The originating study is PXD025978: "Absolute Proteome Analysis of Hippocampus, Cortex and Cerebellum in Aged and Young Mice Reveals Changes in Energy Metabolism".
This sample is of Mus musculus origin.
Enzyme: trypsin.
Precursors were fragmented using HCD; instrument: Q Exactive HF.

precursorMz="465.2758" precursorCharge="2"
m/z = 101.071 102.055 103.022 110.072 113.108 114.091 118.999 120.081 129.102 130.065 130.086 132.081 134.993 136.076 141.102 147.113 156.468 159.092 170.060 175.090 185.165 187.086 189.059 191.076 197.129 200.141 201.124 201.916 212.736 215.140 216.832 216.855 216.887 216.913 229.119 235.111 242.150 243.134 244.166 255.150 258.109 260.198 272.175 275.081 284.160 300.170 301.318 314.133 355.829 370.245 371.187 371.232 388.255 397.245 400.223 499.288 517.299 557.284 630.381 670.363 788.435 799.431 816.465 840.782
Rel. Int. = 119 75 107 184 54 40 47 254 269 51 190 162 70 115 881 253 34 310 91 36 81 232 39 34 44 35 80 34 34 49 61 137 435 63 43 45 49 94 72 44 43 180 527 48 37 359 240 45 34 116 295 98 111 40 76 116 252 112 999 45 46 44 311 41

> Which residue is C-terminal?
Lysine (K).

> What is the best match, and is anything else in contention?
1. LWIEQLK: confident

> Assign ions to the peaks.
147.113: y1, 260.198: y2, 388.255: y3, 517.299: y4, 630.381: y5, 816.465: y6, 300.170: b2, 670.363: b5, 129.102: y1-H2O, 130.086: y1-NH3, 370.245: y3-H2O, 371.232: y3-NH3, 499.288: y4-H2O, 799.431: y6-NH3, 400.223: y6-NH3 2+, 272.175: a2, 215.140: int. IE-CO, 242.150: int. QL, 243.134: int. IE, 258.109: int. EQ, 101.071: immonium Q, 102.055: immonium E, 159.092: immonium W

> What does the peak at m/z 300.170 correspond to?
m/z 300.170, ion b2, the first 2 residues (LW), charge 1+.